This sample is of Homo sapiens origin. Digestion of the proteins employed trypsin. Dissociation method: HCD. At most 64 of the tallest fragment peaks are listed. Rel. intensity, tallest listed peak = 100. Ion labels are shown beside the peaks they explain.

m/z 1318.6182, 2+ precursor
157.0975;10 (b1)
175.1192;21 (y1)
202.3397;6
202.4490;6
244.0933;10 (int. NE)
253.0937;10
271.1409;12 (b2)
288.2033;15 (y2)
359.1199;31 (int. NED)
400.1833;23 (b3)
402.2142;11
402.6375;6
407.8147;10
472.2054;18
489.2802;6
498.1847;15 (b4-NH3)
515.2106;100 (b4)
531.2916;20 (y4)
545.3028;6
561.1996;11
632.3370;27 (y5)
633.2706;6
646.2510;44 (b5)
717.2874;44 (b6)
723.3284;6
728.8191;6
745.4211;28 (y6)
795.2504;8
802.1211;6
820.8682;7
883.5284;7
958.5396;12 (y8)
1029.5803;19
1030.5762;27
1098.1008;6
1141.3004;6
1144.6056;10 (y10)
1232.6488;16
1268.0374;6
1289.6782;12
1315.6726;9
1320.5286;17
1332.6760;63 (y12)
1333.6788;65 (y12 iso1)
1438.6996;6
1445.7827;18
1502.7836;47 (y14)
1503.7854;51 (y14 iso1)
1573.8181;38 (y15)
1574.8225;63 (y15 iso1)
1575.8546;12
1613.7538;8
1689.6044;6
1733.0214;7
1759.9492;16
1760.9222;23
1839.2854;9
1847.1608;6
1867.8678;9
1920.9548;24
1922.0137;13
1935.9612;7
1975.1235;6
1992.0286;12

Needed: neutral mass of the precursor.
It is 2635.222 Da, since (m/z − 1.00728) × 2 gives that value.

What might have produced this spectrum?
(+43.01)-LNEDMAC(+57.02)SVAGITSDANVLTNELR
Confidence: 0.99

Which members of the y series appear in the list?
y1, y2, y4, y5, y6, y8, y10, y12, y14 and y15.

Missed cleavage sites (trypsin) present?
There are none.